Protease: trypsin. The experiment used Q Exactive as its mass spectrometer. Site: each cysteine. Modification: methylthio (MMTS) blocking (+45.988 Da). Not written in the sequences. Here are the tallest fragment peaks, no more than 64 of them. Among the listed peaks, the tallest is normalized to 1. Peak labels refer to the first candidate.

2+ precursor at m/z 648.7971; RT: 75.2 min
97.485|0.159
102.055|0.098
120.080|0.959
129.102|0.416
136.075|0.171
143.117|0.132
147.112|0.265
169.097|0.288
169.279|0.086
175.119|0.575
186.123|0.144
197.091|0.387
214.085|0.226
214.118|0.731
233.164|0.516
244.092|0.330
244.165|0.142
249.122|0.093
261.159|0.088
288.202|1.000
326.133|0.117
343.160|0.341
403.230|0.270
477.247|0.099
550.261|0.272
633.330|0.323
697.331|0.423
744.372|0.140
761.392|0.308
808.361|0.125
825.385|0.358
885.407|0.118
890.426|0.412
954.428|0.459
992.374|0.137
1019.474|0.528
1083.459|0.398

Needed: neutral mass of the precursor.
Neutral mass = 2 × (m/z − 1.00728) = 1295.580 Da.

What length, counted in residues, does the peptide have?
Length: 10 residues.

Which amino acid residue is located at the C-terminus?
Arginine [R].

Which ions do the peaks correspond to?
102.06 imm. E; 120.08 imm. F; 175.12 y1; 186.12 a2; 197.09 b2-17; 214.12 b2; 244.09 int(NE); 288.20 y2; 326.13 b3-17; 343.16 b3; 403.23 y3; 550.26 y4; 633.33 y5-64; 697.33 y5; 761.39 y6-64; 808.36 y6-17; 825.39 y6; 954.43 y7; 992.37 b8-17; 1019.47 y8-64; 1083.46 y8

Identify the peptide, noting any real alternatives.
  VNEEQFM[+15.9949]DLR: 99%